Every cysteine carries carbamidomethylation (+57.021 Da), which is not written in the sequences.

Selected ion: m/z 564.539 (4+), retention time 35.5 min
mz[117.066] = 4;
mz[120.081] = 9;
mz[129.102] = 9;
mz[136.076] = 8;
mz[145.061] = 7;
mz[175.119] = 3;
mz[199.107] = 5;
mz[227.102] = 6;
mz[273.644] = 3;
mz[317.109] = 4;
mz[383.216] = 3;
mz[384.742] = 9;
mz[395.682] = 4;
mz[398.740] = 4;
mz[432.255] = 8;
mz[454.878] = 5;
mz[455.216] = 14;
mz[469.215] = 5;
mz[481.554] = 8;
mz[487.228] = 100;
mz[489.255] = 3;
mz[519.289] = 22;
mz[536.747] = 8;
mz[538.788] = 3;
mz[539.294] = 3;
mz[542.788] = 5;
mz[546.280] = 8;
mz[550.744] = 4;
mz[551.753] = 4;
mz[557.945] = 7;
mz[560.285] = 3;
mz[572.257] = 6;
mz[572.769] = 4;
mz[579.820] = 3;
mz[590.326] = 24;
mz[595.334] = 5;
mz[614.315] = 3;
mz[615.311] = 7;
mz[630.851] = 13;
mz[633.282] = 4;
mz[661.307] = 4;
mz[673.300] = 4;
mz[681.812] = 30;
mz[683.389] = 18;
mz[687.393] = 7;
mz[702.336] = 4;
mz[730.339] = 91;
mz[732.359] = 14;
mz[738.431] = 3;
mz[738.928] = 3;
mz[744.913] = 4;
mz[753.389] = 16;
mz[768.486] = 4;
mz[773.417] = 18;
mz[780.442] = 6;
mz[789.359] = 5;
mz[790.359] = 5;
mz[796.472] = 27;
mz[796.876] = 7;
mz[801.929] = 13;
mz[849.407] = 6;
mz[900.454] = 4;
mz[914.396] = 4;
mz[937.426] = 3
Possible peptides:
* PKLWSAIPPYNAQQDYHAR (0.99)
Mods: none | Calculated monoisotopic mass: 2254.1283 Da | Matched intensity: 49% | Cleavages seen: 10 of 18 | Observed mass: 2254.127 Da | Order not fixed by the main ion series: P1-A6, N11-Q13, H17-A18
Ion assignments:
immonium Y	136.076
y1	175.119
y4^2	273.644
y3	383.216
b7^2	398.740
y11^3	454.878
y12^3	487.228
y4	546.280
y9^2	551.753
precursor-NH3^4	560.285
y10^2	633.282
y5	661.307
y11-NH3^2	673.300
y11^2	681.812
b6	683.389
y12^2	730.339
y6	789.359
b7	796.472

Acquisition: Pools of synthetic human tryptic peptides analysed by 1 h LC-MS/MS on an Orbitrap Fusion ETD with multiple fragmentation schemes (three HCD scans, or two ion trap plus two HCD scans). Sample details: run type: standard. Fragmentation type: HCD. Material: synthetic peptides.